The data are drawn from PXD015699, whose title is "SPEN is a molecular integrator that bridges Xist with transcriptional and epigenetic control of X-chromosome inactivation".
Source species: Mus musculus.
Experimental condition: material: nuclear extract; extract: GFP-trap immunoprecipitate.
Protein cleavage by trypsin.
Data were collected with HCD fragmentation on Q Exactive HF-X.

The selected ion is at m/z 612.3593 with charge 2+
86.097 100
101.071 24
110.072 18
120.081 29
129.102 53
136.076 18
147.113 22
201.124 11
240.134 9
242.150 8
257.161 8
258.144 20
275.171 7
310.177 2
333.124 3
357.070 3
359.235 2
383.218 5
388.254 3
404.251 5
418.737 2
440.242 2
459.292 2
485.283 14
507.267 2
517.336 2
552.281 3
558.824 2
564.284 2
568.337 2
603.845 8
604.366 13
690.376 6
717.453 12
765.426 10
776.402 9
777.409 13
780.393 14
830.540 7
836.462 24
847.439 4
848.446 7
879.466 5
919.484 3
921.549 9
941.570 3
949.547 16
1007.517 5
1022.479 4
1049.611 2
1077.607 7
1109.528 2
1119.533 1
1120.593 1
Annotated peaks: 147.113 [y1 +K], 275.171 [y2 +Q], 388.254 [y3 +L], 459.292 [y4 +A], 765.426 [b7], 383.218 [b7++], 836.462 [b8 +A], 418.737 [b8++], 949.547 [b9 +L], 1077.607 [b10 +Q], 129.102 [y1-H2O], 257.161 [y2-H2O], 258.144 [y2-NH3], 564.284 [b5-NH3], 921.549 [a9], 1049.611 [a10], 603.845 [parent-NH3++], 86.097 [immonium L/I], 101.071 [immonium Q]
Sequences that fit:
1. [Gln->pyro-Glu]-QARELLAALQK - 90%
PTMs: cyclisation to pyroglutamate on the N-terminus
Theoretical neutral mass: 1222.7034 Da
Precursor mass error: +0.6 ppm
Matched intensity: 57%
Backbone bonds with an ion: 4 of 10
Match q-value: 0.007
Protein match: Calcium homeostasis endoplasmic reticulum protein (Cherp, Q8CGZ0)
Location: 229-239
Protein's organism: Mus musculus
Likely co-fragmented peptide: KEFFLDVQILSLKEK, charge 3, m/z 613.02; its peaks: 404.251 [y3], 517.336 [y4], 552.281 [b4], 604.366 [y5], 717.453 [y6], 780.393 [b6], 830.540 [y7], 879.466 [b7], 1007.517 [b8]